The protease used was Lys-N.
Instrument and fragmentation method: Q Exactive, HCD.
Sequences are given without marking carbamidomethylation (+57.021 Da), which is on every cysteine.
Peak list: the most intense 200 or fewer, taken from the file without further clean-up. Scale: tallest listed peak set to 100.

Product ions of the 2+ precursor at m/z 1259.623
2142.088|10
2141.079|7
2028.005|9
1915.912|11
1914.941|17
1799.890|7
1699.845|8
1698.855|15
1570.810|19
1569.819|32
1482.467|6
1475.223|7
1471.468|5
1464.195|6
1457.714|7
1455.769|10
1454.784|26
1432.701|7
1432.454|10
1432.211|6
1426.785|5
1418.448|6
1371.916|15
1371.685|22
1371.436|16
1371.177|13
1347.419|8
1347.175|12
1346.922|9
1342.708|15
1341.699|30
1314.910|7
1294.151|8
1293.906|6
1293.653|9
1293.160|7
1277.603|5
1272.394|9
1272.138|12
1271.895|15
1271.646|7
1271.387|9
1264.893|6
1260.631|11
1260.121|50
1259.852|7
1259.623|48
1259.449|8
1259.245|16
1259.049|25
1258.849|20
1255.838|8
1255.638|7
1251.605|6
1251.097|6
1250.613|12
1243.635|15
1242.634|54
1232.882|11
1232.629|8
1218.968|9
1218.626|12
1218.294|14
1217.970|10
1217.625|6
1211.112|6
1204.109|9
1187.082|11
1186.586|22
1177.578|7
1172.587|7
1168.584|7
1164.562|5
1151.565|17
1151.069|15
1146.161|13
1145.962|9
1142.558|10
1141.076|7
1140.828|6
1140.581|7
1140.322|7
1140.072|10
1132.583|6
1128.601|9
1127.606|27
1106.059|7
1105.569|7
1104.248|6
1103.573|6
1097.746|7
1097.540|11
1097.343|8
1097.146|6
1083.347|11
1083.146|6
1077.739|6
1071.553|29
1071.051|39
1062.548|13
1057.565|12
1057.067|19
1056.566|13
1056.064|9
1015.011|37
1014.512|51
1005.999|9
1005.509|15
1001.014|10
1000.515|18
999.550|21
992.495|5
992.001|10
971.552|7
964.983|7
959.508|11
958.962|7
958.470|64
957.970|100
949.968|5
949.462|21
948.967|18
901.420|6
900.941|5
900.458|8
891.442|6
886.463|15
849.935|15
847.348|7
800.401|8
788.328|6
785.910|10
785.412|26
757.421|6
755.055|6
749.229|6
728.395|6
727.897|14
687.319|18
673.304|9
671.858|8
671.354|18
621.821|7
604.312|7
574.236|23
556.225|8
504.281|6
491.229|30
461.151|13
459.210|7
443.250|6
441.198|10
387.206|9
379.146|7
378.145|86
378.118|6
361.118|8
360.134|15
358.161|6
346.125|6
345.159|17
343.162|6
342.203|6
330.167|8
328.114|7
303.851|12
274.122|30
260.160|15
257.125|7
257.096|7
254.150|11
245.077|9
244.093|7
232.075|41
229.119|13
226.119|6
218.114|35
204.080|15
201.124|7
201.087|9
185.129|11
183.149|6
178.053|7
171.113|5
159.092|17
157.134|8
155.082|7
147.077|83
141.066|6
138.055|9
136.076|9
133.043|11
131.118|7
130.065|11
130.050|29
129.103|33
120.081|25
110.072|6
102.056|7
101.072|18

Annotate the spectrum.
y1 +Q = 147.077 | y2 +A = 218.114 | y3 +C = 378.145 | y4 +L = 491.229 | y5 +L = 604.312 | b6 = 757.421 | b7 +E = 886.463 | b8 +I = 999.550 | b9 +Q = 1127.606 | b10 +D = 1242.634 | b10²⁺ = 621.821 | b11 +V = 1341.699 | b11²⁺ = 671.354 | b12 +L = 1454.784 | b12²⁺ = 727.897 | b13 +D = 1569.819 | b13²⁺ = 785.412 | b14 +E = 1698.855 | b14²⁺ = 849.935 | b15 +T = 1799.890 | b15²⁺ = 900.458 | b16 +D = 1914.941 | b16²⁺ = 957.970 | b17 +L = 2028.005 | b17²⁺ = 1014.512 | b18²⁺ +L = 1071.051 | b19²⁺ +C = 1151.069 | b20²⁺ +A = 1186.586 | y1-NH3 = 130.050 | y2-NH3 = 201.087 | y3-H2O = 360.134 | y3-NH3 = 361.118 | b15-H2O²⁺ = 891.442 | b16-H2O²⁺ = 948.967 | b17-H2O²⁺ = 1005.509 | b18-NH3²⁺ = 1062.548 | b19-NH3²⁺ = 1142.558 | b20-H2O²⁺ = 1177.578 | a8 = 971.552 | a12 = 1426.785 | prec-H2O²⁺ = 1250.613 | prec²⁺ = 1259.623 | int LD-CO = 201.124 | int CA-CO = 204.080 | int LD = 229.119 | int CA = 232.075 | int QD = 244.093 | int DE = 245.077 | int LC = 274.122 | int DET-H2O = 328.114 | int TDL = 330.167 | int DLL = 342.203 | int QDV = 343.162 | int LCA = 345.159 | int DET = 346.125 | int LDE = 358.161 | int LLC = 387.206 | int TDLL = 443.250 | int LDET = 459.210 | int DETD = 461.151 | Q immonium = 101.072 | E immonium = 102.056 | C(cam) immonium = 133.043 | y3 M+1 = 379.146 | b11²⁺ M+1 = 671.858 | b12²⁺ M+1 = 728.395 | b13²⁺ M+1 = 785.910 | b16-H2O²⁺ M+1 = 949.462 | b16-H2O²⁺ M+2 = 949.968 | b16²⁺ M+1 = 958.470 | b17²⁺ M+1 = 1015.011 | b18²⁺ M+1 = 1071.553 | b9 M+1 = 1128.601 | b19²⁺ M+1 = 1151.565 | b20²⁺ M+1 = 1187.082 | b10 M+1 = 1243.635 | prec²⁺ M+1 = 1260.121 | prec²⁺ M+2 = 1260.631 | b11 M+1 = 1342.708 | b13 M+1 = 1570.810 | b14 M+1 = 1699.845

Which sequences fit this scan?
KTELEREIQDVLDETDLLCAQ (prob. 99%)

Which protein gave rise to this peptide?
Tektin (A0A1I8IVP9), residues 99 to 119; it is shared, with other genes numbering 3.

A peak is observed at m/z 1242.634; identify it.
It is b10 at m/z 1242.634: the first 10 residues (KTELEREIQD), charge 1+.

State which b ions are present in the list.
b6, b7, b8, b9, b10, b11, b12, b13, b14, b15, b16, b17, b18, b19 and b20.

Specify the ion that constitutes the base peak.
m/z 957.970 corresponds to b16²⁺, i.e. the first 16 residues (KTELEREIQDVLDETD), charge 2+.